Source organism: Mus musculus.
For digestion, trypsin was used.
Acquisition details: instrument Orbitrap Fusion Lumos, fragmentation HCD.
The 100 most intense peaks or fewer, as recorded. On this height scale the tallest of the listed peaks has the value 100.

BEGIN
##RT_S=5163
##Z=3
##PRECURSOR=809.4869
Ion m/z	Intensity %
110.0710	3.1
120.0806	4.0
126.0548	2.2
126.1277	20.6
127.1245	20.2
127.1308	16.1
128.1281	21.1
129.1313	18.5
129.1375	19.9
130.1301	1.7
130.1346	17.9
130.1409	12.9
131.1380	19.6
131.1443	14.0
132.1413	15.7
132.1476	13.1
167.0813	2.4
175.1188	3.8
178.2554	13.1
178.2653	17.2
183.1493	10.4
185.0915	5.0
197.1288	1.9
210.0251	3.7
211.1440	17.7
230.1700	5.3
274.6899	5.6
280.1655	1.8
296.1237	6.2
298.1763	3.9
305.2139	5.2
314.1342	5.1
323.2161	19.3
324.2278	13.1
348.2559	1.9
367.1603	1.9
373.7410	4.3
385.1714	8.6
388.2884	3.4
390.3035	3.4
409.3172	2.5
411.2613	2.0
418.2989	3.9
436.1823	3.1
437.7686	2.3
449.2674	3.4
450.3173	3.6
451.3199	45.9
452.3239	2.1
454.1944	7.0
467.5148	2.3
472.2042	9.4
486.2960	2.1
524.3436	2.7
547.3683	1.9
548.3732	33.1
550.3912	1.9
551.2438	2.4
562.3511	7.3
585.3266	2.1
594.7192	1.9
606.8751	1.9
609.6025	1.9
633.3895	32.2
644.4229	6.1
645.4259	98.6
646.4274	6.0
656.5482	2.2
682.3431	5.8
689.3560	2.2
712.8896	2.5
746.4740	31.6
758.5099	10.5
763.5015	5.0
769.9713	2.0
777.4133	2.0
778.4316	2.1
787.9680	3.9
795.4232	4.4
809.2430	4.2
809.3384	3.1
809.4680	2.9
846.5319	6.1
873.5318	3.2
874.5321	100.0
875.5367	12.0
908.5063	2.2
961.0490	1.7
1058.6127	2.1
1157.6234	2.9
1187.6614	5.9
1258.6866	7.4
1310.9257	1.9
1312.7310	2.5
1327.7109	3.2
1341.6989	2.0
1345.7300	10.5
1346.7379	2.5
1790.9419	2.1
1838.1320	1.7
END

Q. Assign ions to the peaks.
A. y1 +K[TMTpro] 451.3199; y2 +P 548.3732; y2++ 274.6899; y3 +P 645.4259; y3++ 323.2161; y4 +L 758.5099; b2 +[TMTpro]-GS 449.2674; b3 +L 562.3511; b4 +A 633.3895; b5 +L 746.4740; b6 +Q 874.5321; b8 +PS 1058.6127; b9 +E 1187.6614; b10 +A 1258.6866; b11 +S 1345.7300; b11-H2O 1327.7109; a6 846.5319; int. PS-H2O 167.0813; int. PL-CO 183.1493; int. PS 185.0915; int. PL 211.1440; int. SPL-H2O 280.1655; int. PSE-H2O 296.1237; int. SPL 298.1763; int. PSE 314.1342; int. PLL 324.2278; int. PSEA 385.1714; int. SPLL 411.2613; int. PSEAS 472.2042; whole tag 305.2139; tag reporter 126.1277; tag reporter 127.1245; tag reporter 127.1308; tag reporter 128.1281; tag reporter 129.1313; tag reporter 129.1375; tag reporter 130.1301; tag reporter 130.1346; tag reporter 130.1409; tag reporter 131.1380; tag reporter 131.1443; tag reporter 132.1413; tag reporter 132.1476; y1 isotope 452.3239; y3 isotope 646.4274; b6 isotope 875.5367; b11 isotope 1346.7379

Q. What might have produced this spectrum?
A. [TMTpro]-GSLALQPSEASPLLLPPK[TMTpro]
Confidence: 99%
Competing matches: none found

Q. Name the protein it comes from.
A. NAD(P)H pyrophosphatase NUDT13, mitochondrial (Nudt13, Q8JZU0), residues 313 to 330.

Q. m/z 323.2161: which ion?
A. The signal at m/z 323.2161 is annotated y3++: the last 3 residues (PPK), charge 2+.

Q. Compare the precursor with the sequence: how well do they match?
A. Calculated m/z: 809.4887; error: -2.2 ppm.

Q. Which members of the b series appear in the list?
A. b2, b3, b4, b5, b6, b8, b9, b10 and b11.